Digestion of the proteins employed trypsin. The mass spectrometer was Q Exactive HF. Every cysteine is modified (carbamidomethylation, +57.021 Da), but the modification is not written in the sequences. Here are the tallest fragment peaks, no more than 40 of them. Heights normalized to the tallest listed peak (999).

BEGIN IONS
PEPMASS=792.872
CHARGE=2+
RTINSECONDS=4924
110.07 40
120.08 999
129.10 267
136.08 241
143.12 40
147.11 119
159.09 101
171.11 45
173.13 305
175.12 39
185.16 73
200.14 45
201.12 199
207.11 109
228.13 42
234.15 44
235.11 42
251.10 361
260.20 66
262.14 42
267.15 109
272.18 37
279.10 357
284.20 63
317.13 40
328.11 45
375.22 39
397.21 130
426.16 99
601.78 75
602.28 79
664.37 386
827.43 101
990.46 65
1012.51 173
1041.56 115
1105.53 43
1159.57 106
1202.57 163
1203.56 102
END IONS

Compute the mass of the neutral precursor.
Subtract 1.00728 from the m/z and multiply the result by 2: 1583.729 Da.

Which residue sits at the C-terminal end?
Lysine, K.

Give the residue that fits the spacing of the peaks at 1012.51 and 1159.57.
Measured gap 147.06 versus residue mass 147.07: a match to phenylalanine (F).

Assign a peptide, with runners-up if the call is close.
DYFFGQYPGIYSK (high, 99%)

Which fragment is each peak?
  147.11 y1
  234.15 y2
  397.21 y3
  664.37 y6
  827.43 y7
  1012.51 y9
  1159.57 y10
  279.10 b2
  426.16 b3
  129.10 y1-H2O
  251.10 a2
  143.12 internal GI-CO
  171.11 internal GI
  120.08 imm(F)
  136.08 imm(Y)